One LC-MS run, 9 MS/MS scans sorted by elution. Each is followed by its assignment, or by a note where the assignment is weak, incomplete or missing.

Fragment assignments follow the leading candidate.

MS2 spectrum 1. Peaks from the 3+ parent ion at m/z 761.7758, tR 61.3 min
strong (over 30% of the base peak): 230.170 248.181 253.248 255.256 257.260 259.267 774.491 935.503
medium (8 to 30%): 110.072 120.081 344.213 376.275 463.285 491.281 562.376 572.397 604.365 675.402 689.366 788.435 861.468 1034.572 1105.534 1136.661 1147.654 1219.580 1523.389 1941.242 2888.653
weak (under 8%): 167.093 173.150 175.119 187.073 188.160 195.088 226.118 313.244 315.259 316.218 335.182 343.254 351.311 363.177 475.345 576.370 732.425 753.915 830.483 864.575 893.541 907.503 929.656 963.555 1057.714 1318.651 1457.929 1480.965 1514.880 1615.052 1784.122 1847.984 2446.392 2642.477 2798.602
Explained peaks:
376.275 → y1 +K(+229.16)
475.345 → y2 +V
562.376 → y3 +S
774.491 → y5 +P(+15.99)V
1136.661 → y9
343.254 → b1 +(+229.16)-L
689.366 → b5
788.435 → b6 +V
935.503 → b7 +F
1034.572 → b8 +V
1147.654 → b9 +I
861.468 → b15++
893.541 → y6-H2O
315.259 → a1
907.503 → a7
226.118 → internal PAG
363.177 → internal PAGH
110.072 → imm H
120.081 → imm F
230.170 → intact tag
Best candidate: (+229.16)-LSSGDVFVIPAGHP(+15.99)VSVK(+229.16) (fair, 70%)
Measured neutral mass: 2282.306 Da

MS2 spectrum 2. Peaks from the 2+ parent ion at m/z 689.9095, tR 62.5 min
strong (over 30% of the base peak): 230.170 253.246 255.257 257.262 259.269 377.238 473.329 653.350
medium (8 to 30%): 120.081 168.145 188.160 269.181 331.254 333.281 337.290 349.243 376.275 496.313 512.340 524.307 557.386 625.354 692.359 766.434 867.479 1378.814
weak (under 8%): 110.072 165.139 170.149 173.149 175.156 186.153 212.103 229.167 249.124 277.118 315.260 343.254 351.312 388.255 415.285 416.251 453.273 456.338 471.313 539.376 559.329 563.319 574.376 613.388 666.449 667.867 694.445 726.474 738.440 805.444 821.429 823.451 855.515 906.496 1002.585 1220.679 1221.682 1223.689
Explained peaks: no ion series assigned
Best candidate: not identified
Measured neutral mass: 1377.804 Da

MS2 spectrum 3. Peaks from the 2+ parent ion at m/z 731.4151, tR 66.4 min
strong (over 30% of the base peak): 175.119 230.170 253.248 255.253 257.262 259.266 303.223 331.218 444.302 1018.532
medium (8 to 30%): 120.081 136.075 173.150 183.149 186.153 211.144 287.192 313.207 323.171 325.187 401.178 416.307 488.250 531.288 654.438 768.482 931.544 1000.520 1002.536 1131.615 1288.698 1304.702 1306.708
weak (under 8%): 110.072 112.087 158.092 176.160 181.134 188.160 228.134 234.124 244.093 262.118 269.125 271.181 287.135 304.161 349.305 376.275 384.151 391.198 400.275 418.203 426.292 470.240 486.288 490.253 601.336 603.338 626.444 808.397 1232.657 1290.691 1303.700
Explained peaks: no ion series assigned
Best candidate: no confident match
Measured neutral mass: 1460.816 Da

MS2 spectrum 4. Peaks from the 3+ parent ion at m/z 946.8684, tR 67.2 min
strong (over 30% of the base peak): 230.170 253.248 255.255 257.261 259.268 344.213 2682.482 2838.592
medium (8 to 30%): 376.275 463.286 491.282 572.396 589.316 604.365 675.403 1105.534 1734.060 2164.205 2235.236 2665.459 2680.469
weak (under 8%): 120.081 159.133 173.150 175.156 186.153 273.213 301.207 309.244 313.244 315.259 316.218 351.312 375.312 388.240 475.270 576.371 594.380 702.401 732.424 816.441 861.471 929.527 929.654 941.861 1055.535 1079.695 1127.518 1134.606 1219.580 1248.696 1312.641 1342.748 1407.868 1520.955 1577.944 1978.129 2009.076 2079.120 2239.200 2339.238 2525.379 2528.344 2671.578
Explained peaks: no ion series assigned
Best candidate: no confident match
Measured neutral mass: 2837.583 Da

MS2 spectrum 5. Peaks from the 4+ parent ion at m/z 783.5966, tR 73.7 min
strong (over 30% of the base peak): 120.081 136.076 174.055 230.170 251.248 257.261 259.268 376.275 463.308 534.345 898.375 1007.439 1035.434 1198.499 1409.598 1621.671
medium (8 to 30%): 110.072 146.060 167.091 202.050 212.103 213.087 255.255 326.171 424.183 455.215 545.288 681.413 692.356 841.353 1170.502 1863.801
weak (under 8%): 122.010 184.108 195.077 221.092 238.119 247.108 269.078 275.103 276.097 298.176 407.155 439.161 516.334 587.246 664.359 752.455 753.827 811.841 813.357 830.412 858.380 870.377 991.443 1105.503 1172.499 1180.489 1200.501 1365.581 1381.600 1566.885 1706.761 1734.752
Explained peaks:
376.275 → y1 +K[+229.1629]
463.308 → y2 +S
534.345 → y3 +A
681.413 → y4 +F
830.412 → y5 +C[+45.9877]
1105.503 → y7 +GW[+31.9898]
813.357 → y11++
545.288 → b4
692.356 → b5 +F
841.353 → b6 +C[+45.9877]
898.375 → b7 +G
1035.434 → b8 +H
1198.499 → b9 +Y
1409.598 → b11 +PN
753.827 → b12++ +P
1621.671 → b13 +D
1734.752 → b14 +I
1863.801 → b15 +E
516.334 → y3-H2O
1180.489 → b9-H2O
664.359 → a5
870.377 → a7
1007.439 → a8
1170.502 → a9
1381.600 → a11
1706.761 → a14
184.108 → internal PN-CO
212.103 → internal PN
213.087 → internal PD
221.092 → internal YG
276.097 → internal GW[+31.9898]
326.171 → internal PDI
424.183 → internal PNPD
439.161 → internal YGW[+31.9898]
455.215 → internal PDIE
110.072 → imm H
120.081 → imm F
136.076 → imm Y
230.170 → intact tag
Best candidate: [+229.1629]-GSGNFC[+45.9877]GHYPNPDIEYGW[+31.9898]C[+45.9877]FASK[+229.1629] (tentative, 40%)
Measured neutral mass: 3130.357 Da

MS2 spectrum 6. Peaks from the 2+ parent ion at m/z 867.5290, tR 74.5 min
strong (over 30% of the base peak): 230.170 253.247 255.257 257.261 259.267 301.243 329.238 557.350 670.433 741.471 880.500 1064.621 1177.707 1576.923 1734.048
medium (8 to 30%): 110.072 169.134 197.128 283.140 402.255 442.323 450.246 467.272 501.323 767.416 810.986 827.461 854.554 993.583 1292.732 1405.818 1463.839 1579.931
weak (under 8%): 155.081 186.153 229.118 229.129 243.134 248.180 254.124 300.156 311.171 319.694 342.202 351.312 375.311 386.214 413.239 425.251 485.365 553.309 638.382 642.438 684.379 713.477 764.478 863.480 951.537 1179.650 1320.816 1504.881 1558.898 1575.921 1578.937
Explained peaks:
684.379 → y6
880.500 → y8 +PV
993.583 → y9 +I
1064.621 → y10 +A
1177.707 → y11 +L
1292.732 → y12 +D
1405.818 → y13 +L
329.238 → b1 +(+229.16)-V
442.323 → b2 +L
557.350 → b3 +D
670.433 → b4 +L
741.471 → b5 +A
854.554 → b6 +I
1320.816 → b10
243.134 → y2-NH3
300.156 → y3-NH3
553.309 → y5-NH3
863.480 → y8-NH3
301.243 → a1
642.438 → a4
713.477 → a5
1734.048 → precursor
155.081 → internal PG
169.134 → internal PV-CO
197.128 → internal PV
229.118 → internal LD
283.140 → internal PGQ
311.171 → internal PVN
342.202 → internal LDL
413.239 → internal LDLA
467.272 → internal PVNR
230.170 → intact tag
Best candidate: (+229.16)-VLDLAIPVNRPGQL (tentative, 50%); or (+229.16)-VLDLAIPVNRPGQI (tentative, 50%)
Measured neutral mass: 1733.043 Da

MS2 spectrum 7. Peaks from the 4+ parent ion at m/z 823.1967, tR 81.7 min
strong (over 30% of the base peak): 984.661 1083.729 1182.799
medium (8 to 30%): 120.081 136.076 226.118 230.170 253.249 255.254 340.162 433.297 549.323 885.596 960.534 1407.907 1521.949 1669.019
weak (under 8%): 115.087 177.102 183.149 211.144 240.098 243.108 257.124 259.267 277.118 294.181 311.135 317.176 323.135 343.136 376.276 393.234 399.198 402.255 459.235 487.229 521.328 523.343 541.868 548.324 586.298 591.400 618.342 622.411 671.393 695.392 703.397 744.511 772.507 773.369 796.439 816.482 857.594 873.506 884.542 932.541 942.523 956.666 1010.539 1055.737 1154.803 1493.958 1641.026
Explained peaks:
772.507 → b3 +(+229.16)-K(+229.16)GQ
885.596 → b4 +L
984.661 → b5 +V
1083.729 → b6 +V
1182.799 → b7 +V
1407.907 → b9 +PQ
1521.949 → b10 +N
1669.019 → b11 +F
884.542 → b12++ +V
744.511 → a3
857.594 → a4
956.666 → a5
1055.737 → a6
1154.803 → a7
1493.958 → a10
1641.026 → a11
226.118 → internal PQ
243.108 → internal QN
257.124 → internal QAG
340.162 → internal PQN
487.229 → internal PQNF
586.298 → internal PQNFV
120.081 → imm F
136.076 → imm Y
230.170 → intact tag
Best candidate: (+229.16)-K(+229.16)GQLVVVPQNFVVAEQAGEEEGLEYV (good, 90%)
Formula: C143[13C]8H239N33[15N]2O46
Monoisotopic mass: 3288.7648 Da
Measured neutral mass: 3288.758 Da

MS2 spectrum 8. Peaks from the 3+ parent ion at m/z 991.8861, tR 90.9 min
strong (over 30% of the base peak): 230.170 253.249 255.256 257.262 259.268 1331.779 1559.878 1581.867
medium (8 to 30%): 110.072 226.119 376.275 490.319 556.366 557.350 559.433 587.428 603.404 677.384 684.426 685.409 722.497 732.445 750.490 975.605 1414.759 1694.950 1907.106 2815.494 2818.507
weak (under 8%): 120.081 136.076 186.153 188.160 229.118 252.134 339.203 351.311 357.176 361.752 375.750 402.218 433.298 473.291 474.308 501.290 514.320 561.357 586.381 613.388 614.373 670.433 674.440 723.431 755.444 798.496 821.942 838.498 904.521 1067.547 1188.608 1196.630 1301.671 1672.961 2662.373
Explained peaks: no ion series assigned
Best candidate: no confident match
Measured neutral mass: 2972.636 Da

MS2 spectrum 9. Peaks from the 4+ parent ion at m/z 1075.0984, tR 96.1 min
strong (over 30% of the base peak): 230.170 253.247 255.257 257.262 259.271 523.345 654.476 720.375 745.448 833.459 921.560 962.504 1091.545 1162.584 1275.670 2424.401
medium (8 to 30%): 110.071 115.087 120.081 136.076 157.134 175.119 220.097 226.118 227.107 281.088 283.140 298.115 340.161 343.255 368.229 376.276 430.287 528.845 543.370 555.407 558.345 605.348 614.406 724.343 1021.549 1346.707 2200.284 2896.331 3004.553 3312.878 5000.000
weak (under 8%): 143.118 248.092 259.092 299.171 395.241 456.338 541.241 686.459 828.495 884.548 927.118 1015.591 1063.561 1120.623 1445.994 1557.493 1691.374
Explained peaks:
376.276 → y1 +K(+229.16)
523.345 → y2 +F
921.560 → y6
884.548 → y11++
2424.401 → y18
605.348 → b2 +(+229.16)-FK(+100.02)
720.375 → b3 +D
833.459 → b4 +L
962.504 → b5 +E
1091.545 → b6 +E
1162.584 → b7 +A
1275.670 → b8 +I
1346.707 → b9 +A
226.118 → internal PQ
259.092 → internal EE
283.140 → internal PQG
299.171 → internal ALN
120.081 → imm F
230.170 → intact tag
Best candidate: (+229.16)-FK(+100.02)DLEEAIALNNSVPQGLSSSIFTQK(+229.16)PSTIFK(+229.16) (tentative, 40%)
Measured neutral mass: 4296.364 Da

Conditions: The sample was obtained from Lathyrus oleraceus subsp. oleraceus. Sample details: material: seed protein isolate. Digestion was done with trypsin. Run on Q Exactive.